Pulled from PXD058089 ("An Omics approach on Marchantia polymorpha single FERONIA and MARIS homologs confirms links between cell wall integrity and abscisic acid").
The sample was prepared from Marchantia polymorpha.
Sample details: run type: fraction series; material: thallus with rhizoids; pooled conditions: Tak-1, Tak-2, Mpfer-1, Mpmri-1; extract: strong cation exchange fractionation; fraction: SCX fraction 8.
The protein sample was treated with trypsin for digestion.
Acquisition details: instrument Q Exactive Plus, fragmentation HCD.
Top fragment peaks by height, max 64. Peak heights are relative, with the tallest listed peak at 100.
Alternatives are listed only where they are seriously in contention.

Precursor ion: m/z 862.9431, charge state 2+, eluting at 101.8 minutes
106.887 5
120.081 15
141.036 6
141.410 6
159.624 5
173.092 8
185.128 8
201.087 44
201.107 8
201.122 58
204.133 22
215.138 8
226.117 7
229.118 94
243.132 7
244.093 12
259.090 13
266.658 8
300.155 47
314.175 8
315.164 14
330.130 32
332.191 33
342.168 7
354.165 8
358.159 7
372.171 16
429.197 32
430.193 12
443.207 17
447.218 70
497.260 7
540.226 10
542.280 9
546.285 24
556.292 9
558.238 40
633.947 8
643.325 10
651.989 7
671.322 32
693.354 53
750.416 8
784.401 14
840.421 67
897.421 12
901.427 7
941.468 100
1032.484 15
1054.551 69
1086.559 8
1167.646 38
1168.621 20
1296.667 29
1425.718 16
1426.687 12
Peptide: DLAEELLTFFVDQGK - 0.99
Modified residues: none | Formula: C79H121N17O26 | Precursor mass error: +2.8 ppm | Intensity explained: 82% | Cleavages seen: 12 of 14 | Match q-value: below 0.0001 | Protein's organism: Marchantia polymorpha | Measured neutral mass: 1723.872 Da | Order not fixed by the main ion series: D1-L2, G14-K15
Ions assigned:
* 120.081 = imm(F)
* 173.092 = int AE-CO
* 185.128 = int LA
* 201.087 = int AE
* 201.122 = a2
* 204.133 = y2
* 215.138 = int LT
* 229.118 = b2
* 243.132 = int EL
* 244.093 = int DQ
* 259.090 = int EE
* 300.155 = b3
* 315.164 = y3-NH3
* 330.130 = int AEE
* 332.191 = y3
* 429.197 = b4
* 430.193 = y4-NH3
* 447.218 = y4
* 540.226 = b5-H2O
* 546.285 = y5
* 558.238 = b5
* 643.325 = a6
* 671.322 = b6
* 693.354 = y6
* 784.401 = b7
* 840.421 = y7
* 941.468 = y8
* 1054.551 = y9
* 1167.646 = y10
* 1296.667 = y11
* 1425.718 = y12